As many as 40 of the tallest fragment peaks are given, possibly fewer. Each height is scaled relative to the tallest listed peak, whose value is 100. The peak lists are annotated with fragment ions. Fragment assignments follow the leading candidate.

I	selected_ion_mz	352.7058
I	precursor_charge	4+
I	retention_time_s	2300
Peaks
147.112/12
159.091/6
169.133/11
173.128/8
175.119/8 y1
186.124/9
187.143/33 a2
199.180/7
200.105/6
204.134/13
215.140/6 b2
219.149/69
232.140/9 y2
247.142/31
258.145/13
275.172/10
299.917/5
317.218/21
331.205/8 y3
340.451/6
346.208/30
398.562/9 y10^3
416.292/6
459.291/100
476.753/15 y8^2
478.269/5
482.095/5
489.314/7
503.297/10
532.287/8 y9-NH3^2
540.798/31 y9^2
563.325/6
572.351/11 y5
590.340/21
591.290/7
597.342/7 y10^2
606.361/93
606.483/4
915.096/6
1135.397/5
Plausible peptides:
#1 TLLKNEHIQVGR (prob. 0.99)
Mods: none
Mass error: -3.8 ppm
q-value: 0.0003
Precursor neutral mass: 1406.794 Da

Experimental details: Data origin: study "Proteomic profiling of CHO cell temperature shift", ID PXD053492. The sample under study is from Cricetulus griseus. Recorded for this sample: strain: CHO-K1 (monoclonal antibody producing); material: cells; medium: SFM-II; treatment: 37 °C (no shift). enzyme=trypsin. Mass spectrometer: Orbitrap Eclipse. Fragmentation method: HCD.